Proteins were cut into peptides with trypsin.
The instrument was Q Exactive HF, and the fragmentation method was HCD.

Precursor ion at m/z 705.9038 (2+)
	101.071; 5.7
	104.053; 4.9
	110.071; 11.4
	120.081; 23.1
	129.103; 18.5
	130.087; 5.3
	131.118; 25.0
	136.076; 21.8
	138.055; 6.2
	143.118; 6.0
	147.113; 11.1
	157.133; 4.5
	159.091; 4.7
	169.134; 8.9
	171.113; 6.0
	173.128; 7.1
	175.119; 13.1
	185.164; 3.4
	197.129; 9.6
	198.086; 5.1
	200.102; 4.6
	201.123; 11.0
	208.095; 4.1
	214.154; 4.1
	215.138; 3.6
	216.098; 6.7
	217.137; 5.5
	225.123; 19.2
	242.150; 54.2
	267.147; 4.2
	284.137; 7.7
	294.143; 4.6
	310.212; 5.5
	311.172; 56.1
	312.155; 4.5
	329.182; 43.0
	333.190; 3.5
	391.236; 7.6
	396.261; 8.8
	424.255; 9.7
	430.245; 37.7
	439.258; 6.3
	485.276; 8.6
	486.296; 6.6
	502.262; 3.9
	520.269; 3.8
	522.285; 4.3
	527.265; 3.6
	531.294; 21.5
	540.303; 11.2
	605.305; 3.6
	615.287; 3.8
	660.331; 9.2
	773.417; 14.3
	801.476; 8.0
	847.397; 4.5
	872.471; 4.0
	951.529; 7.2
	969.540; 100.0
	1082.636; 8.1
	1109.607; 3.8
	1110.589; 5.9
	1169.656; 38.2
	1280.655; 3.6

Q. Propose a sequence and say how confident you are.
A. IQSLPVIETPWK (confidence 99%)

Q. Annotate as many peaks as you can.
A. {"101.071": "imm Q", "129.103": "y1-H2O", "130.087": "y1-NH3", "147.113": "y1", "159.091": "imm W", "169.134": "internal-PV-CO", "173.128": "internal-SL-CO", "197.129": "internal-PV", "198.086": "internal-QS-H2O", "201.123": "internal-SL", "214.154": "a2", "216.098": "internal-QS", "225.123": "b2-NH3", "242.150": "b2", "284.137": "internal-PW", "310.212": "internal-LPV", "311.172": "b3-H2O", "312.155": "b3-NH3", "329.182": "b3", "333.190": "y2", "424.255": "b4-H2O", "430.245": "y3", "439.258": "internal-PVIE", "485.276": "y8^2+", "522.285": "b5-NH3", "531.294": "y4", "540.303": "internal-PVIET", "660.331": "y5", "773.417": "y6", "951.529": "y8-H2O", "969.540": "y8", "1082.636": "y9", "1169.656": "y10"}

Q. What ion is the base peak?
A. The ion y8 gives the peak at m/z 969.540; it corresponds to the last 8 residues (PVIETPWK), charge 1+.

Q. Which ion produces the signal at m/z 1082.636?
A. The signal at m/z 1082.636 is annotated y9: the last 9 residues (LPVIETPWK), charge 1+.

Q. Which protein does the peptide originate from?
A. prephenate dehydratase (SAMN05192545_0312, A0ABY0U0E4, Maribacter dokdonensis), residues 224 to 235; number of other genes with the same peptide: 3.